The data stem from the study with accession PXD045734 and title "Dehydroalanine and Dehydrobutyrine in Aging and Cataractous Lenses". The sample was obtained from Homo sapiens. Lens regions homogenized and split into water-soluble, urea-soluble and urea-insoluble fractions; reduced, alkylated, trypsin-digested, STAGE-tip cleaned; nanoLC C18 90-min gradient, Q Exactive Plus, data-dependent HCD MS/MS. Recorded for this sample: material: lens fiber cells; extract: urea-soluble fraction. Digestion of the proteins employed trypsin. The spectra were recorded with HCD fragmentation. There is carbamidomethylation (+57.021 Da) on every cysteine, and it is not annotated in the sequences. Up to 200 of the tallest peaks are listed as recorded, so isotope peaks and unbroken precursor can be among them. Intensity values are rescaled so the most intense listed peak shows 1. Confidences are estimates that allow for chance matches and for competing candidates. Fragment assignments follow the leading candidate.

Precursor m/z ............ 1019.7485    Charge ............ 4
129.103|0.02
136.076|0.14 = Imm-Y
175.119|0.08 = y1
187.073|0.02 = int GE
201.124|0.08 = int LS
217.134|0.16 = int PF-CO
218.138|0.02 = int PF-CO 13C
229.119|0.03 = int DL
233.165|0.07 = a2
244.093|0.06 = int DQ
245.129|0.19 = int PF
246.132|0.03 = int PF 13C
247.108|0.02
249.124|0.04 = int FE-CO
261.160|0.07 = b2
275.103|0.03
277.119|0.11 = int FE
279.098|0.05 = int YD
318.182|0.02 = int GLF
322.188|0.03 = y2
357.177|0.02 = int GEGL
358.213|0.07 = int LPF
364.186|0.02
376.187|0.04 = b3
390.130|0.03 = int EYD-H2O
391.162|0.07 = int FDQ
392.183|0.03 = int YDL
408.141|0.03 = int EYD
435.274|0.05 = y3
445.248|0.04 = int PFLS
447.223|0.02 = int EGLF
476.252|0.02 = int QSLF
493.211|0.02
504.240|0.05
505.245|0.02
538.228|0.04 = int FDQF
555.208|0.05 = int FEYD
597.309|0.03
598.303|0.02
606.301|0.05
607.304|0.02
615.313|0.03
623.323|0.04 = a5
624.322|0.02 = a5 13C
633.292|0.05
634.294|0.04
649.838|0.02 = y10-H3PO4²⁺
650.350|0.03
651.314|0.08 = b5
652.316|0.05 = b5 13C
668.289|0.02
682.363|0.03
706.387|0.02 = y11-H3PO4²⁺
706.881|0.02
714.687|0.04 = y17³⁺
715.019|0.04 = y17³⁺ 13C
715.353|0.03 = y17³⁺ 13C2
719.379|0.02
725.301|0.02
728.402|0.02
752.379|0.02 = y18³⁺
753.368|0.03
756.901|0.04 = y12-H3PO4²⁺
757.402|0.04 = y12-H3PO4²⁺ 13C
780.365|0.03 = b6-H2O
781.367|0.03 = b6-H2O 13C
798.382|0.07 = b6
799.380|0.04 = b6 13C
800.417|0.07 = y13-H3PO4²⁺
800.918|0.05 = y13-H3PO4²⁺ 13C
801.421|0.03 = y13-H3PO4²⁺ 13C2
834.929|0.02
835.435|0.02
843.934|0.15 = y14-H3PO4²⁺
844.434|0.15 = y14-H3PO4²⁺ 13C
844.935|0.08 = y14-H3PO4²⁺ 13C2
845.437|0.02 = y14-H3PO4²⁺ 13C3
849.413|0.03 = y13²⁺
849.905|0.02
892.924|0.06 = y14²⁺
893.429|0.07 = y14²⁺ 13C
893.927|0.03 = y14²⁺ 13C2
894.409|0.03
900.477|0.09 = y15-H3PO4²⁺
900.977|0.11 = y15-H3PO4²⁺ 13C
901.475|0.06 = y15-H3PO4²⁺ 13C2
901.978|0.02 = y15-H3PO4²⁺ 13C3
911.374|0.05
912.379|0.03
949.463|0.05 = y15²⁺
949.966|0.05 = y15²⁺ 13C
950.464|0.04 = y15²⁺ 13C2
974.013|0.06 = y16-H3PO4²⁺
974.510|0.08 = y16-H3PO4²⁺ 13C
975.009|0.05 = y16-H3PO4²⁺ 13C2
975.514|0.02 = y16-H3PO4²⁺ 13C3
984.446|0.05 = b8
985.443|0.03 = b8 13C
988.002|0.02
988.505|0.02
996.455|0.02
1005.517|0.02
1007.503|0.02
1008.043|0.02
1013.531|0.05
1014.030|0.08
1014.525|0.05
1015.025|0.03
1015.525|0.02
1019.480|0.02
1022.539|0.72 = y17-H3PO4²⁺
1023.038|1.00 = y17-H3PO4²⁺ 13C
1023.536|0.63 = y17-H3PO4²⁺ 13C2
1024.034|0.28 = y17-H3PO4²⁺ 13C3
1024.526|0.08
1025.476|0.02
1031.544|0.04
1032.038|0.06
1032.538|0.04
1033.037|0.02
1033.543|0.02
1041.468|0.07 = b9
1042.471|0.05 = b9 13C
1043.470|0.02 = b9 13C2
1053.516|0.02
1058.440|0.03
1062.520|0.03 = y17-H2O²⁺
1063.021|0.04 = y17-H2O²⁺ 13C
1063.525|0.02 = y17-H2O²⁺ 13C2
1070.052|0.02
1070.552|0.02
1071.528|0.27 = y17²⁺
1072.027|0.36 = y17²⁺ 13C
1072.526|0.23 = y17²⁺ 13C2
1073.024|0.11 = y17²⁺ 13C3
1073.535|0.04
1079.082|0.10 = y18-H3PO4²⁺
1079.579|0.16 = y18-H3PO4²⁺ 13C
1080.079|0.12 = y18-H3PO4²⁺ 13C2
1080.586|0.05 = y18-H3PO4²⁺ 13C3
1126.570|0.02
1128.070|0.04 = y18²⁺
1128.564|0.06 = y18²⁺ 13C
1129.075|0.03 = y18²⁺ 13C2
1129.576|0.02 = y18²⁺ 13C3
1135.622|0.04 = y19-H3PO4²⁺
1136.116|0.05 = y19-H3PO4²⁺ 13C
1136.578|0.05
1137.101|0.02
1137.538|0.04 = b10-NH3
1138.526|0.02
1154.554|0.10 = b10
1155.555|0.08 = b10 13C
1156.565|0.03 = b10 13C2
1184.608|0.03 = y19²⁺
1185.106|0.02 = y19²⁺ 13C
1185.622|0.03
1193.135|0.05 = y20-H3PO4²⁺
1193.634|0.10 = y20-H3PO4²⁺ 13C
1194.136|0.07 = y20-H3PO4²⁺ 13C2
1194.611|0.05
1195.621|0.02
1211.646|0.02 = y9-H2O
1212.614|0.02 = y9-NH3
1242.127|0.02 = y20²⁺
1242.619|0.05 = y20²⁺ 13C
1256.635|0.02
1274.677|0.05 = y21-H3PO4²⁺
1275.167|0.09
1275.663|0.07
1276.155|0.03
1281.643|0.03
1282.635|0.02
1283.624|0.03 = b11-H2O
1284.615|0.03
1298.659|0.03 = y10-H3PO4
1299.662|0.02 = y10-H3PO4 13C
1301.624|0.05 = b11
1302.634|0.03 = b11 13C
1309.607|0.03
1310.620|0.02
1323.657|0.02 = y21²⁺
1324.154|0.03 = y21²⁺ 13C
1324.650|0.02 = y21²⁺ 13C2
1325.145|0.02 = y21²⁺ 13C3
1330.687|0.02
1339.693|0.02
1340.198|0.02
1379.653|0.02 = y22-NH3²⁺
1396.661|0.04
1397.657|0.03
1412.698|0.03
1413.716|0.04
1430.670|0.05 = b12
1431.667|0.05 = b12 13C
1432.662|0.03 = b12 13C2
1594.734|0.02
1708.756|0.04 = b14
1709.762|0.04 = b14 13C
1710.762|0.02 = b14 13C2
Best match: LFDQFFGEGLFEYDLLPFLSSTIS(ph)PYYRQSLFR (favoured, 65%) or LFDQFFGEGLFEYDLLPFLSSTISPYYRQS(ph)LFR (outside chance, 15%) or LFDQFFGEGLFEYDLLPFLSST(ph)ISPYYRQSLFR (outside chance, 10%)
Positional isomers that this scan does not fully resolve.